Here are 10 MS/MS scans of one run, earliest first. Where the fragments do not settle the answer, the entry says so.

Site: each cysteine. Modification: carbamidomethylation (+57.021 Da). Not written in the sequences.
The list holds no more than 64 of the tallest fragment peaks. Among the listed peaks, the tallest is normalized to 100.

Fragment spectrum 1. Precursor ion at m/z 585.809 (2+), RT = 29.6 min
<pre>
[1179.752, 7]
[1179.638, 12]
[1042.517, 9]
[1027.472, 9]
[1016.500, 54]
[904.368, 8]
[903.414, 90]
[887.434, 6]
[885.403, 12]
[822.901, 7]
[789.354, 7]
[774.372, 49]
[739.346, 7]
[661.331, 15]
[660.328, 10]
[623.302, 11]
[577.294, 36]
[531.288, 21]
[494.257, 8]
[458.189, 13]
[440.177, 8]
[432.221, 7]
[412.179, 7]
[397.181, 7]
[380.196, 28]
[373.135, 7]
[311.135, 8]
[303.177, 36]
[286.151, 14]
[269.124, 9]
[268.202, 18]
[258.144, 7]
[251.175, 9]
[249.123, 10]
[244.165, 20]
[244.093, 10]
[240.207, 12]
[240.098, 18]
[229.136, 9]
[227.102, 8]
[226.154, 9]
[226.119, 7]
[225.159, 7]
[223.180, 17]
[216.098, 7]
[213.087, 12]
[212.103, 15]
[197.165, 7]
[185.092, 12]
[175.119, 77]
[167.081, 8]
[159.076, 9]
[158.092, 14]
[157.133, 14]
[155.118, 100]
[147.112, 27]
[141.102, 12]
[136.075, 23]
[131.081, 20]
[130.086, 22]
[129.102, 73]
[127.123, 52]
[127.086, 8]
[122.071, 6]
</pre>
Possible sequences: {"(+26)-KLENEVEQR": 0.90}
Assigned peaks: 127.12 [a1], 155.12 [b1], 158.09 [y1-NH3], 175.12 [y1], 216.10 [int EN-CO], 240.21 [a2], 244.09 [int EN], 251.18 [b2-NH3], 268.20 [b2], 286.15 [y2-NH3], 303.18 [y2], 373.14 [int ENE], 432.22 [y3], 494.26 [b4-NH3], 531.29 [y4], 577.29 [parent-NH3²⁺], 623.30 [b5-NH3], 660.33 [y5], 774.37 [y6], 885.40 [y7-H2O], 903.41 [y7], 1016.50 [y8]

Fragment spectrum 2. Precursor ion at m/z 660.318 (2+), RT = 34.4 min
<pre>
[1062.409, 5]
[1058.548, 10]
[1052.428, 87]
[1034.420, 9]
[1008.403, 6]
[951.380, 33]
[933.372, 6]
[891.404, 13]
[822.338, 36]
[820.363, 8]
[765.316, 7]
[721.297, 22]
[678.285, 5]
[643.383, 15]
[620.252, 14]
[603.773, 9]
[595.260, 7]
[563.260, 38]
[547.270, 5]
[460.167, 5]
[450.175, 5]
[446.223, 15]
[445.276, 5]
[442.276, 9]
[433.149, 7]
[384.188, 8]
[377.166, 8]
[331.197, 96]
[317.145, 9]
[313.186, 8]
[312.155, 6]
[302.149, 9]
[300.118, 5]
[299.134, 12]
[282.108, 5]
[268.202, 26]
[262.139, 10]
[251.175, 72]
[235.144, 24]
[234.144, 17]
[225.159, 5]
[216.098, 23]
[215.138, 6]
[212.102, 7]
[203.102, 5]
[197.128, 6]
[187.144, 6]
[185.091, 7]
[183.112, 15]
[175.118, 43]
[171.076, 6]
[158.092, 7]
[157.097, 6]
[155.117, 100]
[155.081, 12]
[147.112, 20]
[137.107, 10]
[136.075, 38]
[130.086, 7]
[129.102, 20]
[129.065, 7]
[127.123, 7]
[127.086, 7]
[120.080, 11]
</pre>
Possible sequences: {"(+26)-LKTEGSDLCDR": 0.45}
Assigned peaks: 158.09 [y1-NH3], 175.12 [y1], 251.18 [b2-NH3], 268.20 [b2], 433.15 [y3-NH3], 450.18 [y3], 563.26 [y4], 678.29 [y5], 765.32 [y6], 822.34 [y7], 933.37 [y8-H2O], 951.38 [y8], 1034.42 [y9-H2O], 1052.43 [y9]

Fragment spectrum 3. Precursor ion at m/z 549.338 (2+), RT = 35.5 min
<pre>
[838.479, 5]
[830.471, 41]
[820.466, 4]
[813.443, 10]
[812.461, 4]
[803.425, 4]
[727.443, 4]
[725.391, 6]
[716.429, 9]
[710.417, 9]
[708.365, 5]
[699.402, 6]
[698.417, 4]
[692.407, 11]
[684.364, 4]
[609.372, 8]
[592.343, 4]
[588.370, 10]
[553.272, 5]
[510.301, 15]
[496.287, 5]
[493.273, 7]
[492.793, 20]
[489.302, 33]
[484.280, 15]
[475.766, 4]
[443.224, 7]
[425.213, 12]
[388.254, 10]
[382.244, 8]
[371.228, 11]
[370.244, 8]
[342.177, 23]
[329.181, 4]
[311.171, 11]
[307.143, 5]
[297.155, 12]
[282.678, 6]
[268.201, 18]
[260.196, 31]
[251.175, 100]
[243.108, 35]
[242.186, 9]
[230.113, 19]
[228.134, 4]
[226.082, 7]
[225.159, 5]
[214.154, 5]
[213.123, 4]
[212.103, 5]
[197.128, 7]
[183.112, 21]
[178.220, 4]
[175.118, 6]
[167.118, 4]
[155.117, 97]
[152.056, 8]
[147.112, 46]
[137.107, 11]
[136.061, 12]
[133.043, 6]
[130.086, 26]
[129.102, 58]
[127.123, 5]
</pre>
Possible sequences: {"(+26)-LKNQVTQLK": 0.85}
Assigned peaks: 129.10 [y1-H2O], 130.09 [y1-NH3], 147.11 [y1], 212.10 [int TQ-H2O], 228.13 [int QV], 230.11 [int TQ], 242.19 [y2-H2O], 243.11 [int NQ], 251.18 [b2-NH3], 260.20 [y2], 268.20 [b2], 311.17 [int QVT-H2O], 329.18 [int QVT], 342.18 [int NQV], 370.24 [y3-H2O], 371.23 [y3-NH3], 382.24 [b3], 388.25 [y3], 443.22 [int NQVT], 489.30 [y4], 493.27 [b4-NH3], 510.30 [b4], 588.37 [y5], 592.34 [b5-NH3], 609.37 [b5], 692.41 [b6-H2O], 698.42 [y6-H2O], 699.40 [y6-NH3], 710.42 [b6], 716.43 [y6], 812.46 [y7-H2O], 813.44 [y7-NH3], 820.47 [b7-H2O], 830.47 [y7], 838.48 [b7]

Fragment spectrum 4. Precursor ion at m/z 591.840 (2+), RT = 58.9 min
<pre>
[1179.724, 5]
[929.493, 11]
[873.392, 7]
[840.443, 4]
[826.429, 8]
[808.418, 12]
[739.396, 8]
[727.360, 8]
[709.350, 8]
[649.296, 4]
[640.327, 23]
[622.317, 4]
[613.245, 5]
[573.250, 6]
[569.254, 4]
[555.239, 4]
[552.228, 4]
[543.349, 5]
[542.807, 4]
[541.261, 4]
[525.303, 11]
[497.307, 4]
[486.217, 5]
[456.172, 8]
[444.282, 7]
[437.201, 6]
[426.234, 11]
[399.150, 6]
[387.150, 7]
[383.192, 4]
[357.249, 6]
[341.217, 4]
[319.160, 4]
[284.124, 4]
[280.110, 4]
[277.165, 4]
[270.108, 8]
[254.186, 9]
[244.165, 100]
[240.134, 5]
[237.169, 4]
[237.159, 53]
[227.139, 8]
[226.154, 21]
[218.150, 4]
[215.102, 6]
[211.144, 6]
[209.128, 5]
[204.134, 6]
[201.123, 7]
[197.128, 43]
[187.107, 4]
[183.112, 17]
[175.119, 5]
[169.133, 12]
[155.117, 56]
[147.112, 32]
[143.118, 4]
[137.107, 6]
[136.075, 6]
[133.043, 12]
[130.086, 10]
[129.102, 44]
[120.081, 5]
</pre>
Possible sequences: {"(+26)-VKGDVDVSLPK": 0.90}
Assigned peaks: 129.10 [y1-H2O], 130.09 [y1-NH3], 147.11 [y1], 183.11 [int SL-H2O], 187.11 [int VS], 201.12 [int SL], 211.14 [int LP], 215.10 [int DV], 226.15 [y2-H2O], 227.14 [y2-NH3], 237.16 [b2-NH3], 244.17 [y2], 254.19 [b2], 357.25 [y3], 387.15 [int GDVD], 426.23 [b4], 444.28 [y4], 497.31 [a5], 525.30 [b5], 543.35 [y5], 622.32 [b6-H2O], 640.33 [b6], 739.40 [b7], 808.42 [b8-H2O], 826.43 [b8], 929.49 [y9]

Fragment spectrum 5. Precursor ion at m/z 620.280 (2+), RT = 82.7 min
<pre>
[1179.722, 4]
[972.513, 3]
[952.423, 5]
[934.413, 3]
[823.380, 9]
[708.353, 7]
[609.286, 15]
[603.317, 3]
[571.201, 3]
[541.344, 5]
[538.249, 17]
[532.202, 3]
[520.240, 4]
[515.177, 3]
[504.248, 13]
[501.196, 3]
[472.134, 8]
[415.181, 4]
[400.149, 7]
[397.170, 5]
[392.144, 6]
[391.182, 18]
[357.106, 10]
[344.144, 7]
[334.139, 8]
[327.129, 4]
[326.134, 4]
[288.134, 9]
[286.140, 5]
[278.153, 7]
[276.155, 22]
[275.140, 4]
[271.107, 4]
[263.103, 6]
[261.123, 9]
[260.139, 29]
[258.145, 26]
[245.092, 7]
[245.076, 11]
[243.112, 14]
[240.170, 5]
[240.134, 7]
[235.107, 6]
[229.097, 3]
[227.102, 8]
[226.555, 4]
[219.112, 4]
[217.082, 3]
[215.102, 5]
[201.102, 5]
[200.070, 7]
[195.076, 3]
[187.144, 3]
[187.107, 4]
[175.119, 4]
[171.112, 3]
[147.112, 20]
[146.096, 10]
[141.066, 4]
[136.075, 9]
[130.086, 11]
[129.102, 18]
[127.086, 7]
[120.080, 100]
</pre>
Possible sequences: {"(+26)-NFEDVAFDEK": 0.80}
Assigned peaks: 120.08 [F immonium], 129.10 [y1-H2O], 130.09 [y1-NH3], 141.07 [b1], 147.11 [y1], 171.11 [int VA], 187.11 [int DV-CO], 215.10 [int DV], 217.08 [int ED-CO], 219.11 [int AF], 235.11 [int FD-CO], 245.08 [int ED], 258.15 [y2-H2O], 260.14 [a2], 263.10 [int FD], 271.11 [b2-NH3], 276.16 [y2], 286.14 [int DVA], 288.13 [b2], 326.13 [int EDV-H2O], 334.14 [int AFD], 344.14 [int EDV], 391.18 [y3], 392.14 [int FED], 400.15 [b3-NH3], 415.18 [int EDVA], 515.18 [b4-NH3], 520.24 [y4-H2O], 532.20 [b4], 538.25 [y4], 609.29 [y5], 708.35 [y6], 823.38 [y7], 934.41 [y8-H2O], 952.42 [y8]

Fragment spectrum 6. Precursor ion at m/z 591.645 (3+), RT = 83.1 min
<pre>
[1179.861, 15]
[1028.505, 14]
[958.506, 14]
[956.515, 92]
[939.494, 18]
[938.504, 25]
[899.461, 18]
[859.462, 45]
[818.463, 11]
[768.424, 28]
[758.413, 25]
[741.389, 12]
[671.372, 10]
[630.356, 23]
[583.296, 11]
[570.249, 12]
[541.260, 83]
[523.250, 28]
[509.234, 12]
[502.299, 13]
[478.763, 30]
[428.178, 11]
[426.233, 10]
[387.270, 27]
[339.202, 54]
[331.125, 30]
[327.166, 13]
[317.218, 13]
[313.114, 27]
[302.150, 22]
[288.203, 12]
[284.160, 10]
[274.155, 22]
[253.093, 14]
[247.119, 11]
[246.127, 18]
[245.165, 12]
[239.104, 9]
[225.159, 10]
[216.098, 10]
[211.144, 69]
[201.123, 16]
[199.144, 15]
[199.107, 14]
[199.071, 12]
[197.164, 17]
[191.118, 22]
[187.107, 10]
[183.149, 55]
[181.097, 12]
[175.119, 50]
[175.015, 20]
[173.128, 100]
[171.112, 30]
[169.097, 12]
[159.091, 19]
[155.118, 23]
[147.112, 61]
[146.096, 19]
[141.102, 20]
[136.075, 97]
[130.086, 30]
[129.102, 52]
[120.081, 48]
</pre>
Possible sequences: {"(+26)-IAQSDYIPTQQDVLR": 0.90}
Assigned peaks: 136.08 [Y immonium], 171.11 [int PT-CO], 175.12 [y1], 181.10 [int PT-H2O], 183.15 [a2], 199.11 [int PT], 211.14 [b2], 216.10 [int QS], 288.20 [y2], 313.11 [int QSD-H2O], 327.17 [int PTQ], 331.13 [int QSD], 339.20 [b3], 387.27 [y3], 426.23 [b4], 478.76 [y8²⁺], 502.30 [y4], 523.25 [b5-H2O], 541.26 [b5], 570.25 [int PTQQD], 630.36 [y5], 741.39 [y6-NH3], 758.41 [y6], 859.46 [y7], 938.50 [y8-H2O], 939.49 [y8-NH3], 956.52 [y8]

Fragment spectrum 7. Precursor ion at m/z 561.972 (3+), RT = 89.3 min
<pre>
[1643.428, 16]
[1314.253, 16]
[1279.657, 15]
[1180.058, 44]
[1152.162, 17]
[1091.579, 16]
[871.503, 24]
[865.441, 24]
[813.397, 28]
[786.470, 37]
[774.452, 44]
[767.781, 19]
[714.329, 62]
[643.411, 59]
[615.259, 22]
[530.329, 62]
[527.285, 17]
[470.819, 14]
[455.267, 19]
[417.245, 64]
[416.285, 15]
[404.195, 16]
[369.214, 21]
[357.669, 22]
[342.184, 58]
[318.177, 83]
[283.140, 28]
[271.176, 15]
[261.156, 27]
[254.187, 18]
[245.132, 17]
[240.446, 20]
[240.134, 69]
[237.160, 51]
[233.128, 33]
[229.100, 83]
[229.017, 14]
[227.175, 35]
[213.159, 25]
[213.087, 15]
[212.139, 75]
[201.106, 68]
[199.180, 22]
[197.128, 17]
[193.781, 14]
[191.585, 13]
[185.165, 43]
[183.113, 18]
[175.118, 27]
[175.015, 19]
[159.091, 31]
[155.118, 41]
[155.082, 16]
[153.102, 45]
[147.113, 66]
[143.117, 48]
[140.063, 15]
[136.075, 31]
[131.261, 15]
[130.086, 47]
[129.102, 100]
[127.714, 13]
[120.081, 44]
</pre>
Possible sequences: {"(+26)-VKDTEDVPMILVGNK": 0.85}
Assigned peaks: 129.10 [y1-H2O], 130.09 [y1-NH3], 147.11 [y1], 237.16 [b2-NH3], 254.19 [b2], 261.16 [y2], 318.18 [y3], 342.18 [int PMI], 357.67 [b6²⁺], 369.21 [b3], 417.25 [y4], 455.27 [int PMIL], 530.33 [y5], 643.41 [y6], 714.33 [b6], 774.45 [y7], 813.40 [b7], 871.50 [y8]

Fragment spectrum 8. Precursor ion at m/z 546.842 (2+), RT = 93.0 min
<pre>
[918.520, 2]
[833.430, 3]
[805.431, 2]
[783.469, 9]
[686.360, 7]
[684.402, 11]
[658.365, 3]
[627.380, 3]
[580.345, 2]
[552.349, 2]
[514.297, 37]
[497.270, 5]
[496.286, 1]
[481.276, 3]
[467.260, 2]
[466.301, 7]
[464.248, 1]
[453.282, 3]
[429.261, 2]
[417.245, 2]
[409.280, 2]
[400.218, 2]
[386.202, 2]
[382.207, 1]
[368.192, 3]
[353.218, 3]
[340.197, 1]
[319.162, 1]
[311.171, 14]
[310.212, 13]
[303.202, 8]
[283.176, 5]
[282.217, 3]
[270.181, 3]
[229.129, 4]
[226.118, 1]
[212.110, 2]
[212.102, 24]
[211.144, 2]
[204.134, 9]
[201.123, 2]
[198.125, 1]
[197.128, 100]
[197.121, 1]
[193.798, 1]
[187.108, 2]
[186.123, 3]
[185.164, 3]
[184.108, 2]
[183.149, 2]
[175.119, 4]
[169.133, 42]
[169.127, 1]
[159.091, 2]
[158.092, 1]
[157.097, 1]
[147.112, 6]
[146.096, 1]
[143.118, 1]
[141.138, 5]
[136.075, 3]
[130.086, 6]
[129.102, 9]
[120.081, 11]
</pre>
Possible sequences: {"(+26)-IGIVGLPNVGK": 0.90}
Assigned peaks: 129.10 [y1-H2O], 130.09 [y1-NH3], 147.11 [y1], 157.10 [int VG], 169.13 [a2], 183.15 [int LP-CO], 184.11 [int PN-CO], 186.12 [y2-H2O], 187.11 [y2-NH3], 197.13 [b2], 204.13 [y2], 211.14 [int LP], 212.10 [int PN], 270.18 [int GIV], 282.22 [a3], 303.20 [y3], 310.21 [b3], 311.17 [int PNV], 368.19 [int PNVG], 382.21 [int GLPN], 400.22 [y4-NH3], 409.28 [b4], 417.25 [y4], 466.30 [b5], 497.27 [y5-NH3], 514.30 [y5], 627.38 [y6], 684.40 [y7], 783.47 [y8]

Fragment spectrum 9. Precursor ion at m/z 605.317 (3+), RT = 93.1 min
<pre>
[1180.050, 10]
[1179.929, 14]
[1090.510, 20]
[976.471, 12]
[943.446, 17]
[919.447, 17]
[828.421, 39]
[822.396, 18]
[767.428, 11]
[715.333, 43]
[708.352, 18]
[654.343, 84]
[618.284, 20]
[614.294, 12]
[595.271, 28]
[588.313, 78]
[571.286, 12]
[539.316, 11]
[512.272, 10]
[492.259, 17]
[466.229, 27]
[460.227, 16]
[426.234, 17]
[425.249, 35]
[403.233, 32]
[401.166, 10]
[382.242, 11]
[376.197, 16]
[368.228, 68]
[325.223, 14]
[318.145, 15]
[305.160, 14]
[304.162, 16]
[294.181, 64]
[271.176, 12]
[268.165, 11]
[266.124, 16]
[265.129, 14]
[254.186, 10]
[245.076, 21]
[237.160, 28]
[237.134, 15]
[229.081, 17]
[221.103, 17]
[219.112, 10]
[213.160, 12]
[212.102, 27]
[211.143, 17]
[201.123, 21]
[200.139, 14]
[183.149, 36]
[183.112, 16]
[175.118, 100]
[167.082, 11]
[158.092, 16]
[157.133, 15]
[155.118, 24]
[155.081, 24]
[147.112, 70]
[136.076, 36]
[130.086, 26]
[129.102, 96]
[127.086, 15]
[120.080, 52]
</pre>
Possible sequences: {"(+26)-VKGDLDIAGPNLEGDFK": 0.90}
Assigned peaks: 120.08 [F immonium], 129.10 [y1-H2O], 130.09 [y1-NH3], 147.11 [y1], 237.16 [b2-NH3], 254.19 [b2], 294.18 [y2], 401.17 [int GDLD], 426.23 [b4], 460.23 [y8²⁺], 466.23 [y4], 539.32 [b5], 595.27 [y5], 654.34 [b6], 708.35 [y6], 767.43 [b7], 822.40 [y7], 919.45 [y8], 976.47 [y9]

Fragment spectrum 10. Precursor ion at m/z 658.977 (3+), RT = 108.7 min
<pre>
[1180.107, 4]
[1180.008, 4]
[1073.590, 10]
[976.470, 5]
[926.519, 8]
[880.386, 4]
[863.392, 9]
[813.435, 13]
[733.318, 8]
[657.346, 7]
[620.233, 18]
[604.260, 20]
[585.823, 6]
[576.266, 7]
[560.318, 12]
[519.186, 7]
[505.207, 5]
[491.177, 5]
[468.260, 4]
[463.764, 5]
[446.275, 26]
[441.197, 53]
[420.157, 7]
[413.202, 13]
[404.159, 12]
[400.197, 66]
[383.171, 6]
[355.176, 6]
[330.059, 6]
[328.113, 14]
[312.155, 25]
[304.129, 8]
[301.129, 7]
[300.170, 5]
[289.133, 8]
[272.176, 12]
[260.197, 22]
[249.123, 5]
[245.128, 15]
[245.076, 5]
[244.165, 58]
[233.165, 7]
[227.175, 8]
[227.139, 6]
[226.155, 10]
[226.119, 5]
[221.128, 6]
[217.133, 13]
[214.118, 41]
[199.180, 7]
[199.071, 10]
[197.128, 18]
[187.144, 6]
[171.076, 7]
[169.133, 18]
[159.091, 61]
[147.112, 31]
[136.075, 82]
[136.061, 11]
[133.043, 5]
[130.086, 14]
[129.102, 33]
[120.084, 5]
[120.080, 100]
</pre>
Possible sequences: {"(+26)-IGDEYFTFITDCKDPK": 0.90}
Assigned peaks: 120.08 [F immonium], 129.10 [y1-H2O], 130.09 [y1-NH3], 133.04 [C(cam) immonium], 136.08 [Y immonium], 147.11 [y1], 169.13 [a2], 197.13 [b2], 221.13 [int FT-CO], 226.16 [y2-H2O], 227.14 [y2-NH3], 244.17 [y2], 245.08 [int DE], 249.12 [int FT], 289.13 [int CK], 312.16 [b3], 404.16 [int DCK], 413.20 [a4], 441.20 [b4], 505.21 [int TDCK], 519.19 [int DCKD], 576.27 [a5], 604.26 [b5], 733.32 [b6-H2O], 863.39 [y7], 976.47 [y8]

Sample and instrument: The sample is from Homo sapiens. Peptides were produced with trypsin as the protease. Instrument: Q Exactive HF (fragmentation by HCD).